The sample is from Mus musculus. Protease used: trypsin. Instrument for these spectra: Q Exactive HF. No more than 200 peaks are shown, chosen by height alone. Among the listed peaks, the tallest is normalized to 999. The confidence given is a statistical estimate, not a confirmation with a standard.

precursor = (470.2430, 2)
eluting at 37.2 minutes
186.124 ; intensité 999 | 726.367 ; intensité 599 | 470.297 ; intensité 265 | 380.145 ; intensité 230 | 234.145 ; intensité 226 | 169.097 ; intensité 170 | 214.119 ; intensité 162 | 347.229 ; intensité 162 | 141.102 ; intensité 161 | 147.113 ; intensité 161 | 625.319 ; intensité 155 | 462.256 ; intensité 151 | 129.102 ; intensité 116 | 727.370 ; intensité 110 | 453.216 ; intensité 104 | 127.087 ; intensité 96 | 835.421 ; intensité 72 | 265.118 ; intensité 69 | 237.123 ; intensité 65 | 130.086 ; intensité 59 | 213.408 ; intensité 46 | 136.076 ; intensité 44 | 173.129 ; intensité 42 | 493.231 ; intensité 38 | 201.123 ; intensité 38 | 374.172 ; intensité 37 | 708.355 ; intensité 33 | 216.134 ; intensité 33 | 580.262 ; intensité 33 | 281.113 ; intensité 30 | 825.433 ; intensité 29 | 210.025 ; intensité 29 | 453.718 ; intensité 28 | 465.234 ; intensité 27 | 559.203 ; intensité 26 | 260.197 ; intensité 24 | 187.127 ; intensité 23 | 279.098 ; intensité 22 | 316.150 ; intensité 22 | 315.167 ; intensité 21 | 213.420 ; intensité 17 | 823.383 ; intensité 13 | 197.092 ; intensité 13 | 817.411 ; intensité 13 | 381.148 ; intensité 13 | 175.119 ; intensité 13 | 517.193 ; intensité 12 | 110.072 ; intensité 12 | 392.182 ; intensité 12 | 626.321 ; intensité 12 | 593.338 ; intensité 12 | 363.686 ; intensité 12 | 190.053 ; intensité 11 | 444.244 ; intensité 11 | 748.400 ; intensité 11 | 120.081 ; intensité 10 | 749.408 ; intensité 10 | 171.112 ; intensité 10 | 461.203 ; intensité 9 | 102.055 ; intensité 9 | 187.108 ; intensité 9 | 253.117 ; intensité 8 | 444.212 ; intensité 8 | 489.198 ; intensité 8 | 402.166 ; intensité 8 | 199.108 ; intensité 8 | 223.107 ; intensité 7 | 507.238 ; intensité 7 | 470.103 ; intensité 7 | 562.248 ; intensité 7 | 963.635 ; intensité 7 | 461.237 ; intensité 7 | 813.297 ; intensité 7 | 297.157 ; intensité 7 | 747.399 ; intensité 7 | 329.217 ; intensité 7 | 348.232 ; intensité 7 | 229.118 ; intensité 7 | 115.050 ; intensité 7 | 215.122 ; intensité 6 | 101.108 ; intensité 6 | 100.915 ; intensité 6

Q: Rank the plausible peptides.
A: NVTYDLSK, 0.99

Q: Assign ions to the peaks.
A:
101.108  K immonium
129.102  y1-H2O
130.086  y1-NH3
136.076  Y immonium
147.113  y1
173.129  int. VT-CO
186.124  a2
187.127  a2 13C
197.092  b2-NH3
201.123  int. VT
214.119  b2
215.122  b2 13C
216.134  y2-H2O
229.118  int. DL
234.145  y2
237.123  int. TY-CO
265.118  int. TY
279.098  int. YD
297.157  b3-H2O
315.167  b3
316.150  int. DLS
329.217  y3-H2O
347.229  y3
348.232  y3 13C
363.686  y6 2+
380.145  int. TYD
381.148  int. TYD 13C
392.182  int. YDL
444.244  y4-H2O
461.203  b4-NH3
461.237  precursor-H2O 2+
462.256  y4
493.231  int. TYDL
625.319  y5
626.321  y5 13C
708.355  y6-H2O
726.367  y6
727.370  y6 13C
825.433  y7

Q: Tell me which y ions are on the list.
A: y1, y2, y3, y4, y5, y6 and y7.